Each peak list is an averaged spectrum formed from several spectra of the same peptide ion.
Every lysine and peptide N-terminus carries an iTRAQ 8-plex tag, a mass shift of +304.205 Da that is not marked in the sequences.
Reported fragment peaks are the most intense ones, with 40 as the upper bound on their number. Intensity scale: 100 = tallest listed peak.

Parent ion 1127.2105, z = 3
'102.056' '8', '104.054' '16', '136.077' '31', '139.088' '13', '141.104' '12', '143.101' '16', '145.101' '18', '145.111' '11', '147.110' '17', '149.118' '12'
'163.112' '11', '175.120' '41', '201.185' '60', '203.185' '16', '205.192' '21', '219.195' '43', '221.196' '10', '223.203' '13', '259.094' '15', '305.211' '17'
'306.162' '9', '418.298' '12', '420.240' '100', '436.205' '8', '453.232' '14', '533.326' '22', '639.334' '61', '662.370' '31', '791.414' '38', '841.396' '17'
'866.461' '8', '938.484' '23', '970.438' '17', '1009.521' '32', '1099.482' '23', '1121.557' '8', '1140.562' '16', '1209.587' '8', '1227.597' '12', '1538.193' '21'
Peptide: DLEEFAMSYEESLKEESDSVFMR - almost certain
Elemental formula: C133[13C]14H227N33[15N]2O51S2
Monoisotopic mass: 3378.6097 Da
Share of listed intensity explained: 64%
Bond coverage: 16 of 22
Species: Escherichia coli
Labelled peaks: 102.056 is imm. E; 104.054 is imm. M; 136.077 is imm. Y; 175.120 is y1; 259.094 is int EE; 305.211 is cleaved tag; 306.162 is y2; 420.240 is b1; 436.205 is y3-NH3; 453.232 is y3; 533.326 is b2; 639.334 is y5; 662.370 is b3; 791.414 is b4; 841.396 is y7; 866.461 is y12++; 938.484 is b5; 970.438 is y8; 1009.521 is b6; 1099.482 is y9; 1140.562 is b7; 1209.587 is b8-H2O; 1227.597 is b8

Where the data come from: In terms of species, the sample is from Escherichia coli. The peptide ions were fragmented by HCD.